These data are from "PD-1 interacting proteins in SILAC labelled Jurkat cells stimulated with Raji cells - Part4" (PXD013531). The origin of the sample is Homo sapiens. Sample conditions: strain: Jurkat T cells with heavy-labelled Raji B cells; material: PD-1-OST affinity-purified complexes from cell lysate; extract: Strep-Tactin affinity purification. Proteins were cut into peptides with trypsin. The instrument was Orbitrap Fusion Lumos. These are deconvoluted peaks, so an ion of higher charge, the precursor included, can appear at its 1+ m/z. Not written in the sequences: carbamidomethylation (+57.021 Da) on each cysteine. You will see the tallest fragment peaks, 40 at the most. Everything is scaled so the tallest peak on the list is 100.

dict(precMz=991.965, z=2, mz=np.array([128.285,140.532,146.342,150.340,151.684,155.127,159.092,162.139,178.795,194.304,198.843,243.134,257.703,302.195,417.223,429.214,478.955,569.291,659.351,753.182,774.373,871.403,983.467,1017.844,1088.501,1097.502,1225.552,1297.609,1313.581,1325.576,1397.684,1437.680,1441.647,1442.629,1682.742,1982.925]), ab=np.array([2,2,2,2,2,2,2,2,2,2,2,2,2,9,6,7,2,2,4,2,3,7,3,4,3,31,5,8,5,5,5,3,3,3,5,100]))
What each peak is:
155.127 → y1 +K[+8.0142]
302.195 → y2 +F
417.223 → y3 +D
659.351 → y5 +IE
774.373 → y6 +D
1088.501 → y9 +QDA
1225.552 → y10 +H
1441.647 → y12 +ES
243.134 → b2 +IE
429.214 → b3 +W
1437.680 → b12
983.467 → p-17^2
1982.925 → p
159.092 → Imm-W
Plausible peptides:
- IEWLESHQDADIEDFK[+8.0142] - 0.99
Calculated monoisotopic mass: 1981.9149 Da
Intensity explained: 61%
From protein: Endoplasmic reticulum chaperone BiP (HSPA5, P11021)
Location: 602-617
Protein's organism: Homo sapiens
Neutral mass: 1981.915 Da